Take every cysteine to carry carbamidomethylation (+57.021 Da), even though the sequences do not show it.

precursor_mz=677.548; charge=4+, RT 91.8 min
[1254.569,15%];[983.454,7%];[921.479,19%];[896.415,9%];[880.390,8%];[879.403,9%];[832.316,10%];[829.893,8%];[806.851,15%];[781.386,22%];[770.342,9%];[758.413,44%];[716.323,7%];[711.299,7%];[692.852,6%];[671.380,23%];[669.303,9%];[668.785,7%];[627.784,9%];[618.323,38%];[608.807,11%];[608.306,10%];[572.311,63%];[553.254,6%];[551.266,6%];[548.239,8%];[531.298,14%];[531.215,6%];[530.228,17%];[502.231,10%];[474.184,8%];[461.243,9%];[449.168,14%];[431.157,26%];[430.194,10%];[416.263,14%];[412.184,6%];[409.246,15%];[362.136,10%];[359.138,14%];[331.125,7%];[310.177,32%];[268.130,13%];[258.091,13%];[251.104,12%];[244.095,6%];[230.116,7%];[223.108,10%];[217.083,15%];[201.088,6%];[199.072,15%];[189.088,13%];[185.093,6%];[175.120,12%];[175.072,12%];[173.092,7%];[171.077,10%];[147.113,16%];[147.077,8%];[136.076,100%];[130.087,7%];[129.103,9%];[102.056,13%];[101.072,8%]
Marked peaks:
  136.08 imm(Y)
  618.32 y5+
  781.39 y6+
  806.85 y14++
  1254.57 y11+
  359.14 internal PCT
  416.26 y3+
  102.06 imm(E)
  175.07 b2+
  175.12 y1+
  430.19 b5-H2O+
  896.42 y7+
  669.30 y12-H2O++
  627.78 y11++
  147.08 a2+
  474.18 internal PSSSD
  101.07 imm(Q)
  331.13 b4-H2O+
  983.45 y8+
  244.10 b3-H2O+
Top hit: SSSSVTTSETQPCTPSSSDYSDLQR
Est. probability: 90%
Mods: only the fixed ones
Calculated mass: 2706.1563 Da
Matched intensity: 37%
Cleavages seen: 9 of 24
Source protein: Vasodilator-stimulated phosphoprotein (VASP, P50552)
Residues: 322-346
Taxon: Homo sapiens
Residues the ladder does not order: S3-Q11, P12-T14, P15-S17, S21-D22, L23-Q24

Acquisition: Sample species: Homo sapiens. The sample: material: colorectal tissue, microdissected cells (FFPE); clinical group: adenoma. Digestion of the proteins employed trypsin. For these spectra the fragmentation method was HCD.